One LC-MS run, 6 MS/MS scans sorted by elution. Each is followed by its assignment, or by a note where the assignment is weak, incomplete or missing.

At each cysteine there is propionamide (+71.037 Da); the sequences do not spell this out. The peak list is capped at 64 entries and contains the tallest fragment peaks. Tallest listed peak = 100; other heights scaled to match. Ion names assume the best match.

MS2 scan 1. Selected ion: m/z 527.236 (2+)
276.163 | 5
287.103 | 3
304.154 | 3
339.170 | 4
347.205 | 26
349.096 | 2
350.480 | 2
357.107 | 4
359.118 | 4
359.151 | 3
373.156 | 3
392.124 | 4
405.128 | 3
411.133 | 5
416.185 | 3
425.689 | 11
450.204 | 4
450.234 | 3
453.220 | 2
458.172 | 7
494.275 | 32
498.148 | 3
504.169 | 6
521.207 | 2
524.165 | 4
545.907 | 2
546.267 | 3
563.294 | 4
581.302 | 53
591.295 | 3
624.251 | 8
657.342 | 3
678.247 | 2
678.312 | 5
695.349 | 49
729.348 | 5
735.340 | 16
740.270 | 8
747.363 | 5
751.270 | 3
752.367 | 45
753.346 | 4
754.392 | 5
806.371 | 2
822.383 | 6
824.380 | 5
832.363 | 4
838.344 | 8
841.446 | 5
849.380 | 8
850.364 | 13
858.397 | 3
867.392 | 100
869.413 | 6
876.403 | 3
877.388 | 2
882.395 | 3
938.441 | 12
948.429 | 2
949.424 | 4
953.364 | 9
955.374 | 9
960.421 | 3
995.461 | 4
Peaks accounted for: none made
Best candidate: no peptide assigned
Neutral mass: 1052.457 Da

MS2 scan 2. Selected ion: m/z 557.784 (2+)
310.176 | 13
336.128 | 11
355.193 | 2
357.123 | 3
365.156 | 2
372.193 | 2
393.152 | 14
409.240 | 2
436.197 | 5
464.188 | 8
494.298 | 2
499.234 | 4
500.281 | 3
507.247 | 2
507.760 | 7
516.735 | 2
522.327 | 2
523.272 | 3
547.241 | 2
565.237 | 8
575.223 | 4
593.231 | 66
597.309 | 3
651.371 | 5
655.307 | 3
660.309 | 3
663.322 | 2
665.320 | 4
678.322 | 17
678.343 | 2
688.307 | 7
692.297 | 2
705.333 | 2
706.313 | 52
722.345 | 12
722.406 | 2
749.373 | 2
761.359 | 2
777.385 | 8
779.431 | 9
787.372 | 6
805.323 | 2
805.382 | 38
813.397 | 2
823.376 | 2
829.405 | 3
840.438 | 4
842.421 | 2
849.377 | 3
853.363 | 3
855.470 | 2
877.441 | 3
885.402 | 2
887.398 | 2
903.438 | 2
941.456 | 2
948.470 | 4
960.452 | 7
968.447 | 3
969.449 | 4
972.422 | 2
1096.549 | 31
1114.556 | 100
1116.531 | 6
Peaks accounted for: none made
Best candidate: not identified
Neutral mass: 1113.553 Da

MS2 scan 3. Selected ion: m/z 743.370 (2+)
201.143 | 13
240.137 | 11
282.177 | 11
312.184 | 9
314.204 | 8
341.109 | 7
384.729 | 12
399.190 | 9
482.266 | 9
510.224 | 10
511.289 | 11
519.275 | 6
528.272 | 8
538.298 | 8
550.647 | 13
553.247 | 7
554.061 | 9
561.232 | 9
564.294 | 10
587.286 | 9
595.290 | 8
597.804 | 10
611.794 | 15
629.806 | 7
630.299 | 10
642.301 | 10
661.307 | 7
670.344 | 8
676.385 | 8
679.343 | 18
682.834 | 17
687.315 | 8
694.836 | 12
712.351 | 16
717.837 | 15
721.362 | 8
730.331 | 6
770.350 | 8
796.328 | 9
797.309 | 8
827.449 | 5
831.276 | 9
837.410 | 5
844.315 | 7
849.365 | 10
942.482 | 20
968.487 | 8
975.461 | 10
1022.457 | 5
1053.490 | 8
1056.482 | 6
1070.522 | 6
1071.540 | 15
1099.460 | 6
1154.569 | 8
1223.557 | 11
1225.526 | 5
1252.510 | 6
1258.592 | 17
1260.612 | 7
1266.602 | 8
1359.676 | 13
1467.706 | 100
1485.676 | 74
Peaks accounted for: y2 312.184, y7 827.449, y9 1070.522, y11 1258.592, y11^2+ 629.806, y12^2+ 679.343, y9-NH3 1053.490, y12-H2O^2+ 670.344, b4-NH3 399.190, b8-NH3 844.315
Best candidate: QVSTENDSTLVHR
Estimated confidence: 0.80
Neutral mass: 1484.725 Da

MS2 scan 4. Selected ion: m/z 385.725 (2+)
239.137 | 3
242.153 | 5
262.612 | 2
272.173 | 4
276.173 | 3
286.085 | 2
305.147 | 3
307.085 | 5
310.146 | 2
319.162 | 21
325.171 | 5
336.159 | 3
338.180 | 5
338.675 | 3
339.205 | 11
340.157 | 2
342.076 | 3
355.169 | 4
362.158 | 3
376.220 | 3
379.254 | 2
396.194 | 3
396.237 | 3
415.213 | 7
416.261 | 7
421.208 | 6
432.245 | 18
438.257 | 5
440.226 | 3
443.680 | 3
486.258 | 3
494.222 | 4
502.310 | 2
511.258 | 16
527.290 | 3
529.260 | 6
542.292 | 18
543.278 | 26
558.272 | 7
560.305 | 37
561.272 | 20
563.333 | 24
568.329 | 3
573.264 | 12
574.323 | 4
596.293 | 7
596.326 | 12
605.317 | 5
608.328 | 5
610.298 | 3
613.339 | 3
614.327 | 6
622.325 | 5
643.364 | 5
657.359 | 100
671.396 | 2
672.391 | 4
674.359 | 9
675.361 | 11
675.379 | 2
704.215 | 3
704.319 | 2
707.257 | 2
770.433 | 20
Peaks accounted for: y3 319.162, y4 432.245, y5 560.305, y6 657.359, b3 339.205, y4-NH3 415.213, y5-H2O 542.292, y5-NH3 543.278, internal QI 242.153
Best candidate: IPQIGDK
Estimated confidence: 0.60
Neutral mass: 769.435 Da

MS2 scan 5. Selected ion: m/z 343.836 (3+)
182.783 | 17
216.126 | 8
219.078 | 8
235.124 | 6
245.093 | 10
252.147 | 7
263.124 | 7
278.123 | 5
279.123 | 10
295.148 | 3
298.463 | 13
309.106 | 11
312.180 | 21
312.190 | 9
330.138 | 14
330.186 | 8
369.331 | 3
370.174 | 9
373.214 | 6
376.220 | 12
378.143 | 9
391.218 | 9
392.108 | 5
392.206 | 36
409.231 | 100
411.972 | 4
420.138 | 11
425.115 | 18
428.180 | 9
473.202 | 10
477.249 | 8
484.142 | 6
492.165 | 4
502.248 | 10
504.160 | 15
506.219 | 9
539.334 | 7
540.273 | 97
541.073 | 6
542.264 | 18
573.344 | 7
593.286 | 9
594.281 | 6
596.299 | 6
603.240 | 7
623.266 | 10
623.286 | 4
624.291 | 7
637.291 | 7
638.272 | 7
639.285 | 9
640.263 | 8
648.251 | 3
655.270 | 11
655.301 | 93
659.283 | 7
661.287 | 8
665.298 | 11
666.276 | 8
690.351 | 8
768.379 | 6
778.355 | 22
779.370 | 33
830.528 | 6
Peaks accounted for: y2 312.180, y3 409.231, y4 540.273, y5 655.301, y6 768.379, y2-NH3 295.148, y3-NH3 392.206, y5-H2O 637.291, y5-NH3 638.272, b2-NH3 245.093, b4-NH3 473.202
Best candidate: FNIDMPHR
Estimated confidence: 0.95
Chemical formula: C45H68N14O12S
Source protein: Protein kinase C delta type (PRKCD, Q05655)
Neutral mass: 1028.486 Da
Residues the ladder does not order: F1-N2, H7-R8

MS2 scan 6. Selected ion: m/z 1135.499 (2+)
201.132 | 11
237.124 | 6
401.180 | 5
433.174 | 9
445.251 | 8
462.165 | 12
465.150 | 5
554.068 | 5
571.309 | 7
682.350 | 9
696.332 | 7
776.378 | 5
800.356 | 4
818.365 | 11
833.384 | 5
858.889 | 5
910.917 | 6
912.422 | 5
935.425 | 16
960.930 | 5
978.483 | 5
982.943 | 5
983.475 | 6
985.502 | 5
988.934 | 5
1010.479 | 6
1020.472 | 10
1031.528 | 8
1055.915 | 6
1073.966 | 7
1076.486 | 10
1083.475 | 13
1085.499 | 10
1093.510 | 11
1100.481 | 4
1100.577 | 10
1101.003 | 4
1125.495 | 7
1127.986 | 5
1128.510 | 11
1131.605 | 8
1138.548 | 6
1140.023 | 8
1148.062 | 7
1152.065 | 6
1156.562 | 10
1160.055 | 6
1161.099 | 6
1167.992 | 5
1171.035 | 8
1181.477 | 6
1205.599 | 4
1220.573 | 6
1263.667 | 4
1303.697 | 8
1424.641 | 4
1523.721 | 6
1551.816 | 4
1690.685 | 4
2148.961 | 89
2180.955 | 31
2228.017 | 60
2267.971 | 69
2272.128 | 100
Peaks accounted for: none made
Best candidate: unidentified
Neutral mass: 2268.983 Da

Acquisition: This sample is of Homo sapiens origin. Protease used: trypsin. Instrument used: timsTOF Pro.